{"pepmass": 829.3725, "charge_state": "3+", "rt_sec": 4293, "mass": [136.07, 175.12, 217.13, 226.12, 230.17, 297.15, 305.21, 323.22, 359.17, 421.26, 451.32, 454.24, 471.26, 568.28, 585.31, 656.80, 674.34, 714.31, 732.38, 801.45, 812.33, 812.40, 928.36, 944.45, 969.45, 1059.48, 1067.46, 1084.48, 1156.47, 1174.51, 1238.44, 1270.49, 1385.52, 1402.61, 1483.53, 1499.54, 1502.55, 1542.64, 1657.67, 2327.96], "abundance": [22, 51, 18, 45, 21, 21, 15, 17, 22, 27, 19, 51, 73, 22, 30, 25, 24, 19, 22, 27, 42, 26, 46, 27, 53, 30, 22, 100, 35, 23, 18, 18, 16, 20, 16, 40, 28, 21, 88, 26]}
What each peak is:
175.12 → y1 +R
471.26 → y4 +PQA
585.31 → y5 +N
732.38 → y6 +F
944.45 → y8 +DP
1059.48 → y9 +D
1174.51 → y10 +D
1402.61 → y12 +ID
969.45 → b5
1084.48 → b6 +D
656.80 → b8^2+ +ID
714.31 → b9^2+ +D
1542.64 → b10 +D
1657.67 → b11 +D
454.24 → y4-NH3
568.28 → y5-NH3
812.40 → y7-NH3
674.34 → b3-NH3
1067.46 → b6-NH3
226.12 → int. PQ
297.15 → int. PQA
359.17 → int. PFN
136.07 → immonium Y
305.21 → whole tag
Potential peptides:
* [TMTpro]-DRDYDDIDDDDPFNPQAR | 99%
Chemical formula: C98[13C]7H153N27[15N]2O41
Calculated monoisotopic mass: 2485.0954 Da
Intensity explained: 67%
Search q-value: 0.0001
Protein: Protein tweety homolog 2 (Ttyh2, Q3TH73)
Organism: Mus musculus
Observed mass: 2485.096 Da

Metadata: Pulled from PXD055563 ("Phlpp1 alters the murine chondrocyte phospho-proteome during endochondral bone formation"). The material is from Mus musculus. The sample: material: chondrocytes; extract: total protein (unenriched); fraction: 12. The digestion used trypsin. Source instrument: Orbitrap Fusion Lumos.